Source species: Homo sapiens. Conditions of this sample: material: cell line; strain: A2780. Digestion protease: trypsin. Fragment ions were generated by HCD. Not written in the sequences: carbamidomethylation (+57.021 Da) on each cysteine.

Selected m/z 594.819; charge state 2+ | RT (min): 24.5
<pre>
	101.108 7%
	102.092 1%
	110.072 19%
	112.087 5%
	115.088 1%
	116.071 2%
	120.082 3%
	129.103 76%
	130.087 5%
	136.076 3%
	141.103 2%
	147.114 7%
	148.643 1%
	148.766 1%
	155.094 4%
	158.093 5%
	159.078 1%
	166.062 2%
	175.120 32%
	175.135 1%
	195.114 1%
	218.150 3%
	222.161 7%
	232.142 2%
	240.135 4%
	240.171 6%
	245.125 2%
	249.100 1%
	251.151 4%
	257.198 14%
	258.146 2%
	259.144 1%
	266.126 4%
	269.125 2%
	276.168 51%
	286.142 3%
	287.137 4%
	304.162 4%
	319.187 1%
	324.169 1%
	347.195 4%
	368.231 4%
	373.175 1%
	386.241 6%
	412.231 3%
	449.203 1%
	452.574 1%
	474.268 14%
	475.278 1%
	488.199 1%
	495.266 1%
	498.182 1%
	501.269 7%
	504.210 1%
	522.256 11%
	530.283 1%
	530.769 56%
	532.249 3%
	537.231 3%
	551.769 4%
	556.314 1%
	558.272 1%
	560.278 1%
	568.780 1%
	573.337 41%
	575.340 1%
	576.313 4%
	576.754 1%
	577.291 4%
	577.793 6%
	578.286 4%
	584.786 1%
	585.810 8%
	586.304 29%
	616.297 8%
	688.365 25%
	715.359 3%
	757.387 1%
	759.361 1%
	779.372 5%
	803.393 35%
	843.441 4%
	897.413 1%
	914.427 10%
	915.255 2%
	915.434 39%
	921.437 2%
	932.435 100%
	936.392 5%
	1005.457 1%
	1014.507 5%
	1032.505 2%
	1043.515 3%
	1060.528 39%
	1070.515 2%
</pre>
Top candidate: KKEDDVGIER
Confidence in the match: 99%
Alternatives: -
PTMs: none
Molecular formula: C49H85N15O19
Calculated monoisotopic mass: 1187.6146 Da
Intensity explained: 60%
Backbone bonds with an ion: 8 of 9
Protein: Zinc finger CCCH domain-containing protein 13 (ZC3H13, Q5T200)
Organism: Homo sapiens
Order not shown by the fragments: G7-I8
Fragment matches: 932.435 y8; 530.769 y9(2+); 573.337 y5; 1060.528 y9; 803.393 y7; 175.120 y1; 586.304 precursor-NH3(2+); 688.365 y6; 474.268 y4; 257.198 b2; 522.256 y9-NH3(2+); 914.427 y8-H2O; 585.810 precursor-H2O(2+); 616.297 b5; 501.269 b4; 101.108 a1; 240.171 b2-NH3; 386.241 b3; 158.093 y1-NH3; 1014.507 b9; 112.087 imm(R-NH3); 368.231 b3-H2O; 304.162 y2; 240.135 int(KE-H2O); 287.137 y2-NH3; 715.359 b6; 258.146 int(KE); 488.199 int(KEDD); 373.175 int(KED); 556.314 y5-NH3